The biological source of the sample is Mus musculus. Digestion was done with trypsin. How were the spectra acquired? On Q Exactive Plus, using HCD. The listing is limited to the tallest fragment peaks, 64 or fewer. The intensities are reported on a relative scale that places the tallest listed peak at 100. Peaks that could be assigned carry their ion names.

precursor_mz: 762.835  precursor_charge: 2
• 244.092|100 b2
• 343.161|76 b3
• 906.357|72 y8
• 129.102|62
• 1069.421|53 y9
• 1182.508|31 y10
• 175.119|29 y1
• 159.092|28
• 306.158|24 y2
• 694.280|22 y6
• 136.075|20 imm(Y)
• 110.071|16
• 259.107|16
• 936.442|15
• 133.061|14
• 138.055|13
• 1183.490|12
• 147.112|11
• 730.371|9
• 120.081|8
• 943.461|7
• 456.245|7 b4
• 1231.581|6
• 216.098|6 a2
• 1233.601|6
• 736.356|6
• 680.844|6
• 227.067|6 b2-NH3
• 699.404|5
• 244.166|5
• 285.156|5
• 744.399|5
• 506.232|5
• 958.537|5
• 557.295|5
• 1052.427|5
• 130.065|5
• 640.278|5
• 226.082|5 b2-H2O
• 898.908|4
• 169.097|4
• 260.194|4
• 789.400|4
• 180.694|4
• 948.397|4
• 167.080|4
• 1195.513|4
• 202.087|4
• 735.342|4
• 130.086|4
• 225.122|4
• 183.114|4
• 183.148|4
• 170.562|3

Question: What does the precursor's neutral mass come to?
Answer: 1523.655 Da; that is (m/z − 1.00728) times 2.

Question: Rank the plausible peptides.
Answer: DQVIYPDSADDMR
Conf.: very strong

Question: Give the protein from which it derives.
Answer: ATP-binding cassette sub-family D member 2 (Abcd2, Q61285), residues 560 to 572.

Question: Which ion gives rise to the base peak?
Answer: m/z 244.092 is identified as b2, representing the first 2 residues (DQ), charge 1+.

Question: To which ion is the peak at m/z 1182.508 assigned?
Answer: You are looking at y10 at m/z 1182.508, which corresponds to the last 10 residues (IYPDSADDMR), charge 1+.

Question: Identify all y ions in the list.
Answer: y1, y2, y6, y8, y9 and y10.